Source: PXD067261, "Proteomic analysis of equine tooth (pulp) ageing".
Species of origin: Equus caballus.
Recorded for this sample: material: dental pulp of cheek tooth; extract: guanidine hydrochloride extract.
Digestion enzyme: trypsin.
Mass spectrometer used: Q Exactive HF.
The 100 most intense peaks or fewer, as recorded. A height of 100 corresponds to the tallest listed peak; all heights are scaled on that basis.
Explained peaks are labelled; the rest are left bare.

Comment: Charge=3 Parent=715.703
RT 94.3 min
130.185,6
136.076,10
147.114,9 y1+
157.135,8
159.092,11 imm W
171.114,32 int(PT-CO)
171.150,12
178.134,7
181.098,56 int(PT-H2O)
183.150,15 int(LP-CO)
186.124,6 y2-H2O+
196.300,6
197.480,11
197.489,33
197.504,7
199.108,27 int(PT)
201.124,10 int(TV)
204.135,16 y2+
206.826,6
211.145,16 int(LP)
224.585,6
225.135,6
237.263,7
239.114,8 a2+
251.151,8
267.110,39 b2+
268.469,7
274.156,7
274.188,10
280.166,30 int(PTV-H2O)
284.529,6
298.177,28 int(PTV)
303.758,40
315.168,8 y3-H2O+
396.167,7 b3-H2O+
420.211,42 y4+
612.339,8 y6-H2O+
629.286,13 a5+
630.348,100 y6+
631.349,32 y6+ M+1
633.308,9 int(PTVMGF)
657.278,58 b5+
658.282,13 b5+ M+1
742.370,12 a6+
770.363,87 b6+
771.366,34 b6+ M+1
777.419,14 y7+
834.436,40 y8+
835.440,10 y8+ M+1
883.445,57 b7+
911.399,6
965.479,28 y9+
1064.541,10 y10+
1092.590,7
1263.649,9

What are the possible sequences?
* HEFGWILPTVMGFPLSEGK, 0.99

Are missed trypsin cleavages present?
The peptide contains none.

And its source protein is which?
Carboxylic ester hydrolase (LOC100050685, A0A9L0SFT5), residues 340 to 358.